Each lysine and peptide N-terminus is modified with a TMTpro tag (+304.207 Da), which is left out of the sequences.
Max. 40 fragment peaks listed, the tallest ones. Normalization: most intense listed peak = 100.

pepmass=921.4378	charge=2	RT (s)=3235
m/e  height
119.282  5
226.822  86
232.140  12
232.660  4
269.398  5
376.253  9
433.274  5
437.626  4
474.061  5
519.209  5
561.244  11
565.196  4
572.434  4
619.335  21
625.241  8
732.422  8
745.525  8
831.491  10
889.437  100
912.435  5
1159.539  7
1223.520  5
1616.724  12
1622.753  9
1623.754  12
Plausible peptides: {"AGADIVSPSDMM[+15.9949]DGR": 0.60, "AGADIVSPSDM[+15.9949]MDGR": 0.35}
Organism: Bdellovibrio bacteriovorus
Peak labels (top candidate): 232.140 (y2 +GR); 625.241 (y5 +MM[+15.9949]D); 1223.520 (y11); 376.253 (b1 +A); 433.274 (b2 +G); 619.335 (b4 +AD); 732.422 (b5 +I); 831.491 (b6 +V); 561.244 (y5-CH4SO); 1159.539 (y11-CH4SO); 889.437 (p-CH4SO++); 912.435 (p-H2O++)

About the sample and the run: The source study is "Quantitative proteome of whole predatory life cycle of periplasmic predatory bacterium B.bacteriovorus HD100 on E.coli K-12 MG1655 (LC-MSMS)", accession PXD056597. The sample under study is from Bdellovibrio bacteriovorus HD100. Conditions of this sample: strain: HD100 and K-12 MG1655; material: cell pellet; genotype: wild type; medium: Ca/HEPES buffer. Proteolysis was carried out with trypsin. Tandem mass spectra were obtained on Orbitrap Fusion Lumos.